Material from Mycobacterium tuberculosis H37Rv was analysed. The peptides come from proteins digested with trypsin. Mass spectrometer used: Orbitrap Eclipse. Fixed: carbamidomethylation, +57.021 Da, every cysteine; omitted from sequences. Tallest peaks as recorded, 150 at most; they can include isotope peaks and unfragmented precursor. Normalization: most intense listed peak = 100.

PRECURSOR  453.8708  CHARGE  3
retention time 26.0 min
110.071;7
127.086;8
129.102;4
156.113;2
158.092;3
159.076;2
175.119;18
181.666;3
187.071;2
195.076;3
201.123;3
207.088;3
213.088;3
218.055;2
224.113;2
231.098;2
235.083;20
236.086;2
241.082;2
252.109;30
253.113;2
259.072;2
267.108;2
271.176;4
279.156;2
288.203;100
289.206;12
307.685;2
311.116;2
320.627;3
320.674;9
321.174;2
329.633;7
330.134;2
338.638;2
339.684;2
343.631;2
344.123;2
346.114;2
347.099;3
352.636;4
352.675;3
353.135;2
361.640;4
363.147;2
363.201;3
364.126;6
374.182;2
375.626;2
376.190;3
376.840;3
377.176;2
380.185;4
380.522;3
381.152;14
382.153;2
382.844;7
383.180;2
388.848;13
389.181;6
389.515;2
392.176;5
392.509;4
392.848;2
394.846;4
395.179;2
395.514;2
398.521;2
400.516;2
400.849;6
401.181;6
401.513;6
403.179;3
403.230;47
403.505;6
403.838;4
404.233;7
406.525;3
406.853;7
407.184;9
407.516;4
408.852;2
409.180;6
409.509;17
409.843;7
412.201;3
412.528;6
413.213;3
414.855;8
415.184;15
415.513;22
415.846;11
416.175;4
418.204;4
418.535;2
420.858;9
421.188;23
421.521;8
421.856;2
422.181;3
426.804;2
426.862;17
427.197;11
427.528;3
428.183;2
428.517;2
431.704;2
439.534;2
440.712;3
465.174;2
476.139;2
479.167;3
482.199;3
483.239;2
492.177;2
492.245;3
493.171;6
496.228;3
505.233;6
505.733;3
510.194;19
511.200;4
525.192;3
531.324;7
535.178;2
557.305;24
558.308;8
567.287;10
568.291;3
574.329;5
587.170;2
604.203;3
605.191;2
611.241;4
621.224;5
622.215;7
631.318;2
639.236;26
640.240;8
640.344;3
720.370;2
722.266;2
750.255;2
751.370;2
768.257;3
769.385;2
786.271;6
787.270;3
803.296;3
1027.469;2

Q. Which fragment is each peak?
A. 175.12 y1 +R, 288.20 y2 +L, 403.23 y3 +D, 574.33 y4 +K(+43.01), 252.11 b2 +NH, 381.15 b3 +E, 510.19 b4 +E, 639.24 b5 +E, 786.27 b6 +M(+15.99), 158.09 y1-NH3, 271.18 y2-NH3, 557.31 y4-NH3, 279.16 y4-NH3^2, 352.68 y5-NH3^2, 235.08 b2-NH3, 364.13 b3-NH3, 493.17 b4-NH3, 621.22 b5-H2O, 622.22 b5-NH3, 311.12 b5-H2O^2, 768.26 b6-H2O, 224.11 a2, 482.20 a4, 611.24 a5, 267.11 int(HE), 525.19 int(HEEE), 110.07 imm H, 236.09 b2-NH3+i, 253.11 b2+i, 289.21 y2+i, 382.15 b3+i, 404.23 y3+i, 511.20 b4+i, 558.31 y4-NH3+i, 640.24 b5+i, 787.27 b6+i

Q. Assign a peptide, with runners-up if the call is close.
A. {"NHEEEM(+15.99)K(+43.01)DLR": "fairly confident, 90%"}

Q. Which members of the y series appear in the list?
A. y1, y2, y3 and y4.

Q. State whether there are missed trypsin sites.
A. Zero.

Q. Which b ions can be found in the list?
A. b2, b3, b4, b5 and b6.